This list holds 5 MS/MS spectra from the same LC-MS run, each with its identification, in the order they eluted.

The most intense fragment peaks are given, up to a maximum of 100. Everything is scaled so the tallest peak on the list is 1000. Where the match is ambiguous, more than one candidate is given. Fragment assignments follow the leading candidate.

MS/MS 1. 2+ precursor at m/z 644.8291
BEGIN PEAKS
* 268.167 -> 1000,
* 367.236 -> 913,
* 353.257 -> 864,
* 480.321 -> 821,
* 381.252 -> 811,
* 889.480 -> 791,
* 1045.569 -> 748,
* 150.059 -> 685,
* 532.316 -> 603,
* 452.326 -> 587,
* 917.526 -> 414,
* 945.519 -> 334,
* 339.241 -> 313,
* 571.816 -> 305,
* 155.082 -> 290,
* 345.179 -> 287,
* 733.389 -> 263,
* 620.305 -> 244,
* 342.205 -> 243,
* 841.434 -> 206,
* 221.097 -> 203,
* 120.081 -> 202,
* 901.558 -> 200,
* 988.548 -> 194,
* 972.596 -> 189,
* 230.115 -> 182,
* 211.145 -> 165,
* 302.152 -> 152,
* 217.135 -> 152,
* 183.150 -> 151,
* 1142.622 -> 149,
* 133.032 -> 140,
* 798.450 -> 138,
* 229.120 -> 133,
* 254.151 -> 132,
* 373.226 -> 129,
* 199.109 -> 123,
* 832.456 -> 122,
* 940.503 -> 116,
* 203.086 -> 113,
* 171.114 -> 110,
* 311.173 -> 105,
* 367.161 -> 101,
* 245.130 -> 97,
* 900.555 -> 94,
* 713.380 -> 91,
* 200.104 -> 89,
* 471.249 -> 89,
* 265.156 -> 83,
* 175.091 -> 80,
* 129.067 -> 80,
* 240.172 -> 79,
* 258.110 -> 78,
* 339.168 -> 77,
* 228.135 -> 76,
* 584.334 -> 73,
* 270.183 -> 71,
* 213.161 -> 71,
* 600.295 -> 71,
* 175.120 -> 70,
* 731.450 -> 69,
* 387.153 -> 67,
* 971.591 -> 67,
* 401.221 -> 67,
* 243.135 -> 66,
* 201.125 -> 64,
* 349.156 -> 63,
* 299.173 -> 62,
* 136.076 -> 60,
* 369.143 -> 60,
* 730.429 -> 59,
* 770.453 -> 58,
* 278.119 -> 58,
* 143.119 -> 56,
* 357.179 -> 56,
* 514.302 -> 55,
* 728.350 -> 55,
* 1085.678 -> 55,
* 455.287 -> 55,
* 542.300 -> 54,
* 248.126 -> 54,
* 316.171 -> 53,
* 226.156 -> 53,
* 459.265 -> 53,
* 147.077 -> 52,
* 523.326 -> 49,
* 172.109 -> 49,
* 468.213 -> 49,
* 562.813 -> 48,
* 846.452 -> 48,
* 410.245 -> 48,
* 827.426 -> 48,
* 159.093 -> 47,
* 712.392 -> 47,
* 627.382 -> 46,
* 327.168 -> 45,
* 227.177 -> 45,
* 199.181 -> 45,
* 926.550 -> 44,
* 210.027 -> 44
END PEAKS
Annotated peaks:
150.059  y1
201.125  a2
203.086  y2-H2O
221.097  y2
229.120  b2
278.119  y3
342.205  b3
349.156  y4
455.287  b4
584.334  b5
713.380  b6
841.434  b7
940.503  b8
Proposed sequence: LDLLEEQVAGAM (prob. 90%)
Monoisotopic mass: 1287.6381 Da
Bonds covered: 10 of 11
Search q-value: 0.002
Protein: EMILIN-1 (EMILIN1, Q9Y6C2)
Residues: 464-475

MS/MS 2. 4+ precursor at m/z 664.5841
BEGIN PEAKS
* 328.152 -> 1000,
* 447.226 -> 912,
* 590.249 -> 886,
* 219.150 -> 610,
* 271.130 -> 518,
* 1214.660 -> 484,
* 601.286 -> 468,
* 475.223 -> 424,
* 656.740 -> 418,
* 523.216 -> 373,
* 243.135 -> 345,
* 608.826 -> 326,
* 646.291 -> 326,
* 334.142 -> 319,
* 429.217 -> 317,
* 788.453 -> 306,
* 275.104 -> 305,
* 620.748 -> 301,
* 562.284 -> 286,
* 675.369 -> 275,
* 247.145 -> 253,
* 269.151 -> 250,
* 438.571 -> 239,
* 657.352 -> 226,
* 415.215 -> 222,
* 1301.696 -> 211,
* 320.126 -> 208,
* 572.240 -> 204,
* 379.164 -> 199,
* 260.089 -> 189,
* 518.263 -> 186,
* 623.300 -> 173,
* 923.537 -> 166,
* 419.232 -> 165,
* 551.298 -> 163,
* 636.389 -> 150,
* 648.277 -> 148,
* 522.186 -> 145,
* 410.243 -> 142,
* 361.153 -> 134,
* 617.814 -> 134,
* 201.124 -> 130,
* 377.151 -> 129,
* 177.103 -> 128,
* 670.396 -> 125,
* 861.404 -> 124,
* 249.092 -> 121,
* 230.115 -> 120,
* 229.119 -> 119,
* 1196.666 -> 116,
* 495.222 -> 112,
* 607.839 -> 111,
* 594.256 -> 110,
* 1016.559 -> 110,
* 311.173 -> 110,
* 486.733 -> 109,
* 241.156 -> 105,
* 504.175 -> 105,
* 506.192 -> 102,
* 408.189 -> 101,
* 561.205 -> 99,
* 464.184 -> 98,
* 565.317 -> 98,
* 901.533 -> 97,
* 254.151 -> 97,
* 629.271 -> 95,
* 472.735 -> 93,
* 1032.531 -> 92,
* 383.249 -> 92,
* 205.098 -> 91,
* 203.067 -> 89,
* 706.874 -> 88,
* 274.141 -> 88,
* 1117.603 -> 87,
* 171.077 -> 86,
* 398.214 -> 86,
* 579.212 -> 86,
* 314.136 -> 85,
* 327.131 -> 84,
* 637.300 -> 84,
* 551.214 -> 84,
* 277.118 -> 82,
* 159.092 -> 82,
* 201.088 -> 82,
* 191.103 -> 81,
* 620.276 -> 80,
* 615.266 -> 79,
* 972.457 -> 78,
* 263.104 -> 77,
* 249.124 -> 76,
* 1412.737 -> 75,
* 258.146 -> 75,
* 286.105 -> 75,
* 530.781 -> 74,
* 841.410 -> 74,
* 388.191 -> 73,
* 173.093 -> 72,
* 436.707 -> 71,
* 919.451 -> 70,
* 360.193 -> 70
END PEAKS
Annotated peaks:
219.150  a2
247.145  b2
415.215  y3
562.284  y4
607.839  y10 2+
675.369  y5
706.874  y12-NH3 2+
788.453  y6
861.404  b8-H2O
901.533  y7
1016.559  y8
1117.603  y9
1196.666  y10-H2O
1214.660  y10
1301.696  y11
1412.737  y12-NH3
Proposed sequence: FVLDTSESVTM(+15.99)QSPTDILLFHMK (prob. 90%)
Monoisotopic mass: 2654.2972 Da
Bonds covered: 10 of 22
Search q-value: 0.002
Protein: Collagen alpha-2(VI) chain (COL6A2, P12110)
Residues: 49-71

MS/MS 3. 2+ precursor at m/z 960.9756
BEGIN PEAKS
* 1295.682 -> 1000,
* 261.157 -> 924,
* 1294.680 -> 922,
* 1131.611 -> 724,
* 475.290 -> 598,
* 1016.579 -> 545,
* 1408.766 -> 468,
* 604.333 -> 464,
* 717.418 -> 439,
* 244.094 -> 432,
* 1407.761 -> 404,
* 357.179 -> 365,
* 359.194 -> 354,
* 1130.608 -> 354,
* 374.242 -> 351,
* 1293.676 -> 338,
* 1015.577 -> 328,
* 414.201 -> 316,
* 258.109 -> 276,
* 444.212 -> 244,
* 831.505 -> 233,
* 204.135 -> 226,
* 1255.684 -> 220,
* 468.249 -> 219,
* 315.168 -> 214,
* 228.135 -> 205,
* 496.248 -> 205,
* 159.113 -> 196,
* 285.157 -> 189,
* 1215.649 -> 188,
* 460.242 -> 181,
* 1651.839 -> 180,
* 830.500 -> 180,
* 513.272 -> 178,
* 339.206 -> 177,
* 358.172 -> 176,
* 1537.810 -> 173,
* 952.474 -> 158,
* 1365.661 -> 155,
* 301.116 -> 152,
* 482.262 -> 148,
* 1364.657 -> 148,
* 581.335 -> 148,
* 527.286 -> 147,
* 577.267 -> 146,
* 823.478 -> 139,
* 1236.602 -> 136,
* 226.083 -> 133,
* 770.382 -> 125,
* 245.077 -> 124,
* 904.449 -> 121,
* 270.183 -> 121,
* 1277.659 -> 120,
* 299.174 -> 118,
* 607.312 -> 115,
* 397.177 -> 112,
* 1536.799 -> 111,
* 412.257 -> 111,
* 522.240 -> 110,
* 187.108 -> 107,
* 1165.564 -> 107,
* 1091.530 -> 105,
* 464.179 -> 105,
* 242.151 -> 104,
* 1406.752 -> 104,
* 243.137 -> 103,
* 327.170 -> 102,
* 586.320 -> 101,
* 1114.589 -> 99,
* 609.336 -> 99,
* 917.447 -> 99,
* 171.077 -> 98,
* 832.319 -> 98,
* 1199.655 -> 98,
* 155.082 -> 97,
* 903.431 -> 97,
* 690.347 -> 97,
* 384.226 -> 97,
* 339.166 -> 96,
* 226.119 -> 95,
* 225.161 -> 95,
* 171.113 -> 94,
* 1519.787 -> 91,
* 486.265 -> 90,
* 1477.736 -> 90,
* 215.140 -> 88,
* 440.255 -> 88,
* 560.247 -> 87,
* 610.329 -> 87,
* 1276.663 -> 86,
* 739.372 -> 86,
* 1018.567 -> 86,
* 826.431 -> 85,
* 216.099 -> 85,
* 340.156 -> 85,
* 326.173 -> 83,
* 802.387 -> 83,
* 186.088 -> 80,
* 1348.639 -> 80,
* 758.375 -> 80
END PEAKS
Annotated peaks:
159.113  a2
187.108  b2
315.168  b3
359.194  y3
444.212  b4
460.242  y4
607.312  y5
739.372  y12 2+
770.382  y6
917.447  y7
952.474  parent-NH3 2+
1165.564  y9
1236.602  y10
1364.657  y11
1365.661  y11 isotope
1477.736  y12
Proposed sequence: SVQEIQATFFYFTPN(+0.98)K (prob. 85%)
Monoisotopic mass: 1919.9305 Da
Bonds covered: 11 of 15
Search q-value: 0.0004

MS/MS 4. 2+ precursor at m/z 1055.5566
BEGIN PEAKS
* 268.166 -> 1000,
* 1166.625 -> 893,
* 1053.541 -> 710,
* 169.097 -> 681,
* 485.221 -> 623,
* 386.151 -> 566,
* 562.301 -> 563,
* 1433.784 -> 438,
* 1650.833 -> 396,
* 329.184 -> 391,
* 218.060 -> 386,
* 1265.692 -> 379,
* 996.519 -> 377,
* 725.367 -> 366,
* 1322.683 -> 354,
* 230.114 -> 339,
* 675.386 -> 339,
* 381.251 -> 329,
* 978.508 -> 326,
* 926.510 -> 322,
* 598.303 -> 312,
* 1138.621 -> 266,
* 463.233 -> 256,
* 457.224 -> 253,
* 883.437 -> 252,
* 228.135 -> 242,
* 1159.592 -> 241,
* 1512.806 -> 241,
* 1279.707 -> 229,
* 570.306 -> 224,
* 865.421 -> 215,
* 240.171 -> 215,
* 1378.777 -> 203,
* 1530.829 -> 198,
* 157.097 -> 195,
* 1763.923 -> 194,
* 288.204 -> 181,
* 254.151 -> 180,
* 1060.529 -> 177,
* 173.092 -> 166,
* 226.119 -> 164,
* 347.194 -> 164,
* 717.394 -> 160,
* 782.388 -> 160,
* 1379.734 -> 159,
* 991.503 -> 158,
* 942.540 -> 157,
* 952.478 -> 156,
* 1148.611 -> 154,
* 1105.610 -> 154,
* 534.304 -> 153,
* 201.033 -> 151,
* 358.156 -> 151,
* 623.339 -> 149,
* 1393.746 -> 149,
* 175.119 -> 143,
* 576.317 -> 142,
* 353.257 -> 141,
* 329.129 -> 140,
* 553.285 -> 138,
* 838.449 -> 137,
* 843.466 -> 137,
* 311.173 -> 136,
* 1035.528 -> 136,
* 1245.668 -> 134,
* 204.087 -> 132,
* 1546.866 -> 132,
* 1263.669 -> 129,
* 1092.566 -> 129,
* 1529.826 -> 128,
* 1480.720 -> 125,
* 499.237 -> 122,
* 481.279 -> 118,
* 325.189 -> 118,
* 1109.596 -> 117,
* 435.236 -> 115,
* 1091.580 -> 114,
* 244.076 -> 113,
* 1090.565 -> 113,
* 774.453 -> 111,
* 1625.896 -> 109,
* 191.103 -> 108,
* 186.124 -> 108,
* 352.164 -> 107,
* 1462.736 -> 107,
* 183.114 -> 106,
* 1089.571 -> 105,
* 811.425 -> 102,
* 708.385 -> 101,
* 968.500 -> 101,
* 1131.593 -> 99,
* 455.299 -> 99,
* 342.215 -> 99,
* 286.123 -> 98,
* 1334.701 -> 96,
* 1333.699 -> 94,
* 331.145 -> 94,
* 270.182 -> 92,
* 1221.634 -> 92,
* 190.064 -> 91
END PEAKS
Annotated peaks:
173.092  y2-H2O
190.064  a2
191.103  y2
218.060  b2
228.135  int(VGA)
230.114  y3-H2O
268.166  int(PAV)
270.182  int(GIV)
329.129  int(C(+57.02)PA)
329.184  y4-H2O
347.194  y4
352.164  int(DHV)
358.156  a4
381.251  int(PAVL)
386.151  b4
457.224  a5
463.233  int(PIDH)
485.221  b5
562.301  int(PIDHV)
570.306  a6
598.303  b6
708.385  y14 2+
725.367  int(PIDHVY)
1060.529  b10
1159.592  b11
1462.736  b14-H2O
1480.720  b14
1512.806  y15
1625.896  y16
1650.833  b16
1763.923  b17
Proposed sequence: GC(+57.02)PAVLPIDHVYGTLGIVGAT (prob. 99%)
Monoisotopic mass: 2109.0929 Da
Bonds covered: 11 of 20
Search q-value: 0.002
Protein: Periostin (POSTN, Q15063)
Residues: 91-111

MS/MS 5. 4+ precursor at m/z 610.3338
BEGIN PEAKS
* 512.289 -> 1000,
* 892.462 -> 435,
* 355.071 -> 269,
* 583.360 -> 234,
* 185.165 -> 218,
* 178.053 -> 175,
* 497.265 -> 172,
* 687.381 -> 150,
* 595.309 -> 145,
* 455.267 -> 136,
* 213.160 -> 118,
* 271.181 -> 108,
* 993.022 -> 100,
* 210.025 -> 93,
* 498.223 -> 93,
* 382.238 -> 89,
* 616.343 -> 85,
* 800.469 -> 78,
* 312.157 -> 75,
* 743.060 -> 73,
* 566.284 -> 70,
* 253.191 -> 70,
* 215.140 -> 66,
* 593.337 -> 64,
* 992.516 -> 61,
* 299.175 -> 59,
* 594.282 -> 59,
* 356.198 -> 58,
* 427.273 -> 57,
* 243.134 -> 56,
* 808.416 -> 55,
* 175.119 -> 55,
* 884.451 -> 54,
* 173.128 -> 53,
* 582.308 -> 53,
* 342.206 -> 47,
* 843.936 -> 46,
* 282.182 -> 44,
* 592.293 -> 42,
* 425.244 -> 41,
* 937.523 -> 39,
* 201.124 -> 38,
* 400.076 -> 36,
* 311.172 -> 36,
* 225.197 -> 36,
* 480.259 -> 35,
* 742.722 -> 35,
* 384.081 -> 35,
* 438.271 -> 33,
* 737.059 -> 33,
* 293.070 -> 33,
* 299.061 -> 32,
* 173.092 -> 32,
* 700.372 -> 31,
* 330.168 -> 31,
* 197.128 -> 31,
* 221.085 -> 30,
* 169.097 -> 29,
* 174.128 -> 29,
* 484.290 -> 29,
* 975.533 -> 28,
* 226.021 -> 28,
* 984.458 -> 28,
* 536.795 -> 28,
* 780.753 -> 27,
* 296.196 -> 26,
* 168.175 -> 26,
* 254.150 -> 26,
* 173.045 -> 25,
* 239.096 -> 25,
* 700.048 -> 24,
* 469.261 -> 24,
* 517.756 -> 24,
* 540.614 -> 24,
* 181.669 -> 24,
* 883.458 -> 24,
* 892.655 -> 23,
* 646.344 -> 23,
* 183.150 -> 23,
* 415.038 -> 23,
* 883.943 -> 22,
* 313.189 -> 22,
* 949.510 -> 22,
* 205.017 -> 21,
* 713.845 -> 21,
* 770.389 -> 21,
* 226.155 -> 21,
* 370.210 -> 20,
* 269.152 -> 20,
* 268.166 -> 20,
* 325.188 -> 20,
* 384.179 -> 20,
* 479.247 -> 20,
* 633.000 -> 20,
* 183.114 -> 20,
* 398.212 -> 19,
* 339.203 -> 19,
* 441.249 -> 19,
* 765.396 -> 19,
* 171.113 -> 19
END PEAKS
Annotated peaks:
175.119  y1
185.165  a2
213.160  b2
282.182  int(IPA)
312.157  int(ELS-H2O)
313.189  int(LAGA)
330.168  int(ELS)
342.206  b3
370.210  int(QIQ)
469.261  y9 2+
595.309  y17 3+
616.343  y6
633.000  y18 3+
687.381  y7
742.722  y21 3+
743.060  y21 3+ isotope
800.469  y8
808.416  y15 2+
843.936  y16 2+
883.458  y17-H2O 2+
883.943  y17-NH3 2+
892.462  y17 2+
937.523  y9
992.516  y19 2+
993.022  y19 2+ isotope
Proposed sequence: VLELSIPASAEQIQHLAGAIAER + a sodium ion in place of a proton (+21.982 Da) (site open) (prob. 90%)
Protein: Laminin subunit beta-2 (LAMB2, P55268)
Residues: 1540-1562

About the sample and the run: The origin of the sample is Homo sapiens. Sample details: material: decellularized lung tissue. The protease here was trypsin. Measured on Orbitrap Fusion Lumos (HCD).